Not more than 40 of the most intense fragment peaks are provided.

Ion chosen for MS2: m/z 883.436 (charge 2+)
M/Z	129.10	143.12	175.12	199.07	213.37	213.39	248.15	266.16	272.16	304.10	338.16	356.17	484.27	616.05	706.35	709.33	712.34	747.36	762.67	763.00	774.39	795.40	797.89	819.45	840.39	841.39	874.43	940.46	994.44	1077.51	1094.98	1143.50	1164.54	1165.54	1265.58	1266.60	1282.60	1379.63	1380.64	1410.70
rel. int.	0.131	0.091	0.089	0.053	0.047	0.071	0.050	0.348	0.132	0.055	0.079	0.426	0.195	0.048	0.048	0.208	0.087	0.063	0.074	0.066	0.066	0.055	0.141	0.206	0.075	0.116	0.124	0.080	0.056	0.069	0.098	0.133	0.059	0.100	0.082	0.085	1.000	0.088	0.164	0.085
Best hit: FAHKPFTLDGNAYER
Assignment confidence: probable
Mods: none; Formula: C81H116N22O23; Bond coverage: 5 of 14; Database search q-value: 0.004; Precursor neutral mass: 1764.857 Da; Residues the ladder does not order: F1-A2, P5-D9, G10-E14
Matched peaks: 175.12 -> y1, 266.16 -> HK internal, 338.16 -> b3-H2O, 356.17 -> b3, 484.27 -> b4, 709.33 -> y6, 774.39 -> y13^2+, 874.43 -> precursor-H2O^2+, 1265.58 -> y11-NH3, 1282.60 -> y11, 1410.70 -> y12

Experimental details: Sample organism: Maribacter sp. MAR_2009_72. Enzymatic digestion was performed using trypsin. Fragmentation: HCD; instrument: Q Exactive HF.